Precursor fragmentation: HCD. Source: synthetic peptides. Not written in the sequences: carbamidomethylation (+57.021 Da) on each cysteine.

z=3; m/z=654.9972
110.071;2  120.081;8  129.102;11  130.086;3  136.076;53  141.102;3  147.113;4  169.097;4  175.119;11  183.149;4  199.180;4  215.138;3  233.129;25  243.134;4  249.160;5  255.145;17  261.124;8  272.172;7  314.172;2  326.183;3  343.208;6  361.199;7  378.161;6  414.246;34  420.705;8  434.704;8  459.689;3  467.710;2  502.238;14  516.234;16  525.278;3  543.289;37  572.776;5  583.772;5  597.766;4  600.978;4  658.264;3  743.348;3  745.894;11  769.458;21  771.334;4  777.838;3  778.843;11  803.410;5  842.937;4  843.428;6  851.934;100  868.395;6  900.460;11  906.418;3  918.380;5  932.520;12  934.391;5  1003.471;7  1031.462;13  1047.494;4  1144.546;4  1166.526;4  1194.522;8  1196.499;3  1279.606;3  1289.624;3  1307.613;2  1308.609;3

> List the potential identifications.
  YPPDRECIYIIEAAPR (prob. 99%)

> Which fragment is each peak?
851.934 -> y14++ | 136.076 -> Y immonium | 543.289 -> y5 | 414.246 -> y4 | 233.129 -> a2 | 769.458 -> y7 | 255.145 -> y2-NH3 | 516.234 -> b8++ | 1031.462 -> b8 | 932.520 -> y8 | 745.894 -> y12++ | 900.460 -> y15++ | 175.119 -> y1 | 261.124 -> b2 | 1194.522 -> b9 | 1003.471 -> a8 | 272.172 -> y2 | 343.208 -> y3 | 843.428 -> y14-NH3++ | 918.380 -> b7 | 803.410 -> y13++ | 1166.526 -> a9 | 243.134 -> internal IE | 597.766 -> b9++ | 169.097 -> internal AP | 459.689 -> b7++ | 525.278 -> y5-H2O | 215.138 -> internal IE-CO | 326.183 -> y3-NH3 | 658.264 -> internal PDREC | 141.102 -> internal AP-CO | 1308.609 -> b10 isotope | 314.172 -> internal IEA | 1307.613 -> b10

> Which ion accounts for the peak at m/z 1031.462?
Assignment for m/z 1031.462: b8, i.e. the first 8 residues (YPPDRECI), charge 1+.